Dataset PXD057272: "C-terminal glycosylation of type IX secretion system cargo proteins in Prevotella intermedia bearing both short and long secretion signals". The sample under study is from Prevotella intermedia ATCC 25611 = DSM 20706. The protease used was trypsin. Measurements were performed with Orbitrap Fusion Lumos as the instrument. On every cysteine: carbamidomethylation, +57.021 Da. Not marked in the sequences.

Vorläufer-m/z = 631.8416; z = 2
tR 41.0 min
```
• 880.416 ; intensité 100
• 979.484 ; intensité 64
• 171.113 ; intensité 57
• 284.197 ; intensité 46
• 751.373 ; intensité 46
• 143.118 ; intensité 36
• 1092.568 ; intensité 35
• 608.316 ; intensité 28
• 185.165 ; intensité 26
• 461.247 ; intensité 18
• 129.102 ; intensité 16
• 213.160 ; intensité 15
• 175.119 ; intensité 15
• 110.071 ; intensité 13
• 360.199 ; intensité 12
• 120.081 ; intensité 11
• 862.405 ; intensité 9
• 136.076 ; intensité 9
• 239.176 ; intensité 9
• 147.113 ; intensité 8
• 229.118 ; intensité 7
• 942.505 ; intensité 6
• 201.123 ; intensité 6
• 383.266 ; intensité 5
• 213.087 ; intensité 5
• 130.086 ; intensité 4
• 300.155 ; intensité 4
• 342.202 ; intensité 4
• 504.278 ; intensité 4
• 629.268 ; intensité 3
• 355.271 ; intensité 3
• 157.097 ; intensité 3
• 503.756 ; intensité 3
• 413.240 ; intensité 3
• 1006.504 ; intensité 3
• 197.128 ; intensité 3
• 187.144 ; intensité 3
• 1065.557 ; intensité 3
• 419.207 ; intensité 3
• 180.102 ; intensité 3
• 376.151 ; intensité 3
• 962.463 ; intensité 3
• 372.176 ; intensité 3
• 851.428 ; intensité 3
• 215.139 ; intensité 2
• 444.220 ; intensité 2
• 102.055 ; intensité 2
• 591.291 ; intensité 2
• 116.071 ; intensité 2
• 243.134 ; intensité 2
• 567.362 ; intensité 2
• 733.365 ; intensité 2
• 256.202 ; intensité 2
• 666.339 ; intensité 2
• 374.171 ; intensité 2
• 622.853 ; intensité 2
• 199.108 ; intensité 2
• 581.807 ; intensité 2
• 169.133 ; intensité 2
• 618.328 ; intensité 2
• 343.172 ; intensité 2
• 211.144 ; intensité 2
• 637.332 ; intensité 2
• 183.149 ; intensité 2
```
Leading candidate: AVLVEE[Methyl]FTGQR, 90%
Monoisotopic mass: 1261.6667 Da | Mass error: +1.6 ppm | Intensity explained: 80% | Cleavages seen: 8 of 10 | Neutral mass: 1261.669 Da | Residues the ladder does not order: A1-V2, G9-Q10
Fragment matches: 102.055: immonium E | 120.081: immonium F | 143.118: a2 | 171.113: b2 | 175.119: y1 | 185.165: int VL-CO | 201.123: int VE-CO | 213.160: int VL | 229.118: int VE | 256.202: a3 | 284.197: b3 | 342.202: int LVE | 343.172: y3-NH3 | 355.271: a4 | 360.199: y3 | 372.176: int VEE[Methyl] | 383.266: b4 | 444.220: y4-NH3 | 461.247: y4 | 591.291: y5-NH3 | 608.316: y5 | 733.365: y6-H2O | 751.373: y6 | 862.405: y7-H2O | 880.416: y7 | 962.463: y8-NH3 | 979.484: y8 | 1092.568: y9